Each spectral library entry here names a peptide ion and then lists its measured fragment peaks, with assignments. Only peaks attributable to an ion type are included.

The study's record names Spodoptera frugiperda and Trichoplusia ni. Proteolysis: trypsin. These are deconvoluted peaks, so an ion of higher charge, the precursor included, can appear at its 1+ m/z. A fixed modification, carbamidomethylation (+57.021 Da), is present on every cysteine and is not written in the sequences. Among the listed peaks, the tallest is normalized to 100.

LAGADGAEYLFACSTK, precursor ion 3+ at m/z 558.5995
120.081 19 immonium F
129.102 4 y1-H2O
133.043 3 immonium C(cam)
136.076 39 immonium Y
147.112 7 y1
157.133 7 a2
173.092 3 internal AE-CO
185.129 7 b2
201.086 3 internal AE
230.151 2 y2-H2O
244.093 3 internal GAD
248.162 3 y2
315.129 3 internal AGAD
335.191 9 y3
357.168 6 y6++
495.224 19 y4
556.272 3 b7
566.261 47 y5
657.324 2 a8
667.307 3 b8-H2O
685.311 21 b8
713.329 100 y6
826.414 35 y7
830.363 3 b9-H2O
848.379 12 b9
989.479 12 y8
1118.525 2 y9
Est. probability: 0.99

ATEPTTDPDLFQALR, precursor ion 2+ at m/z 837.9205
145.097 2 a2
155.082 6 b2-H2O
171.113 5 internal PT-CO
173.091 1 b2
175.119 3 y1
181.097 4 internal PT-H2O
199.108 7 internal PT
213.086 1 internal DP
284.124 3 b3-H2O
288.201 1 y2
318.132 1 internal TTD
415.183 15 internal PTTD
487.300 3 y4
634.368 6 y5
672.336 2 internal PDLFQA
687.352 9 y12++
747.452 11 y6
862.471 3 y7
959.531 100 y8
1074.554 11 y9
1175.604 22 y10
1276.652 25 y11
1373.707 31 y12
Est. probability: 0.99